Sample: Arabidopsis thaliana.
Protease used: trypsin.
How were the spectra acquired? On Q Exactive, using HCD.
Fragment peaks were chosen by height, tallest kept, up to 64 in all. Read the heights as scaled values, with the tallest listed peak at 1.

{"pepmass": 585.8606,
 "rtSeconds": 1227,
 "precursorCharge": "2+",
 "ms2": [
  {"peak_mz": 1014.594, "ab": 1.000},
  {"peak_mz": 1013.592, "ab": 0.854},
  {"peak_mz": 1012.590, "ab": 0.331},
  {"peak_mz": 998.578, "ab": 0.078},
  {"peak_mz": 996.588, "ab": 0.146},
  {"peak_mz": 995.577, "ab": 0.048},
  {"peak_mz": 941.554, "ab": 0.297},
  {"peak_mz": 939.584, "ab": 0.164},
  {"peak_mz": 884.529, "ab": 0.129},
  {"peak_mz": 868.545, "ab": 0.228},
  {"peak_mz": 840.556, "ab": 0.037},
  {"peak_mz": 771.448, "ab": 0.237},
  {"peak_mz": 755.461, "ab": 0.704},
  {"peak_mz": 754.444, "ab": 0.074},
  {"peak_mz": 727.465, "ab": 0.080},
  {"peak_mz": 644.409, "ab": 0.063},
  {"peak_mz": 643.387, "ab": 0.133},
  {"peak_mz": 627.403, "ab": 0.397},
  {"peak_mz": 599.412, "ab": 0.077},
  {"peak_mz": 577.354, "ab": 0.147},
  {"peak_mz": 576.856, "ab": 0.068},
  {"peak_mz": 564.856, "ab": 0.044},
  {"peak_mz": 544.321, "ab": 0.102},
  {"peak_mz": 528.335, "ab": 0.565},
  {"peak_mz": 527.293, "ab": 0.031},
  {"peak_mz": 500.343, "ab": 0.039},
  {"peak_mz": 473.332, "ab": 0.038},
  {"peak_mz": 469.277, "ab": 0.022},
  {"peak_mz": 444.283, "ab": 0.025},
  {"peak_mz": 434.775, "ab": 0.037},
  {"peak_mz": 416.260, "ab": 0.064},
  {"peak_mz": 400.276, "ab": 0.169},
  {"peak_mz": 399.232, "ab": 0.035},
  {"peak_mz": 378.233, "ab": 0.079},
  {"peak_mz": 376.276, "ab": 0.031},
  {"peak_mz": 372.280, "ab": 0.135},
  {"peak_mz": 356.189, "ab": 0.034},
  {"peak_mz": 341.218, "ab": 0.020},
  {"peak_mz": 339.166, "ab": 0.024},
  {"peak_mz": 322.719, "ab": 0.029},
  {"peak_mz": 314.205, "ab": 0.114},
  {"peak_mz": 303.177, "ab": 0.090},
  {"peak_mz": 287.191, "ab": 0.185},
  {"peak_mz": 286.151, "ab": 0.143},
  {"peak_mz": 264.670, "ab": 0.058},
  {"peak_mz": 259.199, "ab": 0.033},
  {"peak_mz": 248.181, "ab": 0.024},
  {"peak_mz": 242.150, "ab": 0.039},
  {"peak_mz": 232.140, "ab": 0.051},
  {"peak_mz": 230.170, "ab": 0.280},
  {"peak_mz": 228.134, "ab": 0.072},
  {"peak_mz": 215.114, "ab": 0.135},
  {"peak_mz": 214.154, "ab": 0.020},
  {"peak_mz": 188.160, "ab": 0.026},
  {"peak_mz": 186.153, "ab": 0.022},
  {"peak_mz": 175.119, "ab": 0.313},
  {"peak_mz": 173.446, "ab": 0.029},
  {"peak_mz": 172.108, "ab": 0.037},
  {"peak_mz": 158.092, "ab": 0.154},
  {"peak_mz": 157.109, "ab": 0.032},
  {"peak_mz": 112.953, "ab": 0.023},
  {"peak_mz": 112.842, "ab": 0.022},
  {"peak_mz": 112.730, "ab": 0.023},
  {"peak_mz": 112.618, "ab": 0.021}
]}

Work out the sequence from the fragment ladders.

Precursor m/z = 585.8606, charge = 2+, neutral mass = 1169.707 Da.

Stepping through the y ions from the C-terminus, beginning from water plus a proton (19.018):
y1 175.119: +156.101 = R
y2 232.140: +57.021 = G
y3 303.177: +71.037 = A
y4 416.260: +113.083 = L/I
y5 544.321: +128.061 = Q
y6 643.387: +99.066 = V
y7 771.448: +128.061 = Q
y8 884.529: +113.081 = L/I
Mass difference, last y ion to MH+: 286.18 = G with the terminal +229.16

b series read N-terminus first; origin at a proton (1.007):
b1 287.191: +286.184 = G with the terminal +229.16
b2 400.276: +113.085 = L/I
b3 528.335: +128.059 = Q
b4 627.403: +99.068 = V
b5 755.461: +128.058 = Q
b6 868.545: +113.084 = L/I
b7 939.584: +71.039 = A
Last b ion to whole peptide (MH+, less water): 213.12 = perhaps G + R, or N + V (order unknown)

With a calculated mass of 1169.708 Da, (tmt)-GIQVQIAGR is the matched peptide. The steps do not tell L from I, so the letters chosen there are not shown by the ladders.

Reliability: 99%
Fragment annotation: 175.119: y1; 232.140: y2; 303.177: y3; 416.260: y4; 544.321: y5; 643.387: y6; 771.448: y7; 884.529: y8; 287.191: b1; 400.276: b2; 528.335: b3; 627.403: b4; 755.461: b5; 868.545: b6; 939.584: b7; 157.109: y1-H2O; 158.092: y1-NH3; 215.114: y2-NH3; 286.151: y3-NH3; 399.232: y4-NH3; 527.293: y5-NH3; 259.199: a1; 372.280: a2; 500.343: a3; 599.412: a4; 727.465: a5; 576.856: parent-H2O++; 577.354: parent-NH3++; 214.154: internal-IQ-CO; 228.134: internal-QV; 242.150: internal-IQ; 341.218: internal-IQV; 356.189: internal-QVQ; 469.277: internal-IQVQ; 230.170: whole tag